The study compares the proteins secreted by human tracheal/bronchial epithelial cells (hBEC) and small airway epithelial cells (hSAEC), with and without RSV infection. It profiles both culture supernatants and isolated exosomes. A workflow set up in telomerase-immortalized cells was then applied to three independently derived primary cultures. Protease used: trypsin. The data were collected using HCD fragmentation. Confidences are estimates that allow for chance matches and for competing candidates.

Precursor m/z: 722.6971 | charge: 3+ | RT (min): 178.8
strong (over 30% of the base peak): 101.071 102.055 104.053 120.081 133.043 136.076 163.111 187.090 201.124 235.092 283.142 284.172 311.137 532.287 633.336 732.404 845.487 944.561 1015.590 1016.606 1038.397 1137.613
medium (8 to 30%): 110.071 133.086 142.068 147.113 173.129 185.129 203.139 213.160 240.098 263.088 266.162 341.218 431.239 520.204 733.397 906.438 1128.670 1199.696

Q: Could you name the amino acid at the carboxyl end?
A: Lysine, K.

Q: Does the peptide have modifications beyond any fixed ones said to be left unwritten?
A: Yes, the peptide carries carbamidomethylation on C3.

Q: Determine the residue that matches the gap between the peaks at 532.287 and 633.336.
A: Gap of 101.049 observed, consistent with residue mass 101.048 for threonine (T).

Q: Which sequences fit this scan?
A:
1. MMC(+57.02)SSLEQALAVLVTTFHK | 99%

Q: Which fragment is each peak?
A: 101.07: imm(Q), 102.06: imm(E), 104.05: imm(M), 110.07: imm(H), 120.08: imm(F), 133.04: imm(C(cam)), 147.11: y1, 173.13: SL-CO internal, 185.13: AL internal, 201.12: SL internal, 213.16: VL internal, 235.09: a2, 263.09: b2, 266.16: y2-H2O, 284.17: y2, 431.24: y3, 532.29: y4, 633.34: y5, 732.40: y6, 845.49: y7, 944.56: y8, 1015.59: y9, 1038.40: b9, 1128.67: y10

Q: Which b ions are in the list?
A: b2 and b9.

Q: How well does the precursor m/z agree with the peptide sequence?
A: Taking 722.6967 as the calculated m/z, the error equals +0.5 ppm.

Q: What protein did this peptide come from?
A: Protein S100-A2 (S100A2, P29034), residues 1 to 19.